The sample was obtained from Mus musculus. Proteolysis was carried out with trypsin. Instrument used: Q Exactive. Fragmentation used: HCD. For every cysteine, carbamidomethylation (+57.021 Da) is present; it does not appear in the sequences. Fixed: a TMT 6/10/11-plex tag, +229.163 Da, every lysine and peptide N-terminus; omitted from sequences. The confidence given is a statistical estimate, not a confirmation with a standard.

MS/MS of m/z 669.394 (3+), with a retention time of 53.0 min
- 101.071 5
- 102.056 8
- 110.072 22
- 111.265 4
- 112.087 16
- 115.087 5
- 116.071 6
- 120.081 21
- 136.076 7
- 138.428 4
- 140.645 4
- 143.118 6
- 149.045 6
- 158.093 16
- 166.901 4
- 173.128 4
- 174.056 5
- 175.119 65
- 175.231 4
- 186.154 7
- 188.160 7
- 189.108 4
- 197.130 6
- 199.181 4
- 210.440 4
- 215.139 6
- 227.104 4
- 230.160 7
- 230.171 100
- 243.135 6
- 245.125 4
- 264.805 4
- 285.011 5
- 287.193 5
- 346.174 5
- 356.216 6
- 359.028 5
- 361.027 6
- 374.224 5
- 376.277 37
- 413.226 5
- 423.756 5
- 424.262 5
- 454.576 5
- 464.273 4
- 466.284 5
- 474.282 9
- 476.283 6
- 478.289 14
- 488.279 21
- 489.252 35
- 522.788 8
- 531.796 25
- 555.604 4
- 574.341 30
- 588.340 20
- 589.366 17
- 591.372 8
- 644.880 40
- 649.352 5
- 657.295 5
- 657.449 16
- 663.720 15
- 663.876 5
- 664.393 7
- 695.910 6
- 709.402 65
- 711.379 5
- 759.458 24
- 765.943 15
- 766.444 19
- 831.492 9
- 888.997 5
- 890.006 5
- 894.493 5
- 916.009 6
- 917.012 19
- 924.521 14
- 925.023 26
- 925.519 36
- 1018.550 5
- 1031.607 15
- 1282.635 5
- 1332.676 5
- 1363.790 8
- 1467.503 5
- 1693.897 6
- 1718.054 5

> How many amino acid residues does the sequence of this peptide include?
Length: 14 residues.

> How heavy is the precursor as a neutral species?
2005.160 Da, i.e. (m/z − 1.00728) × 3.

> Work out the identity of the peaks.
230.171: tag ion, 709.402: b9(2+), 175.119: y1, 644.880: b8(2+), 489.252: b3, 574.341: internal KES, 531.796: b6(2+), 759.458: y11(2+), 488.279: b5(2+), 588.340: b7(2+), 766.444: b10(2+) M+1, 589.366: y5, 158.093: y1-17, 112.087: immonium R-17, 765.943: b10(2+), 1031.607: y9, 663.720: p-17(3+), 831.492: y7, 522.788: b6-18(2+), 102.056: immonium E, 476.283: y4, 356.216: b2-18, 374.224: b2, 287.193: b1, 346.174: y3-17, 423.756: b4(2+), 245.125: y2-17

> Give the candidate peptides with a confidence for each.
GSDKESILELITSR, probability 99%

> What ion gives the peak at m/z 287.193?
The ion b1 accounts for m/z 287.193: the first residue (G), charge 1+.

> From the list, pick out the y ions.
y1, y4, y5, y7, y9 and y11.

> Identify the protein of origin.
Annexin A6 (Anxa6, P14824), residues 37 to 50 (other genes whose proteins hold it: 1).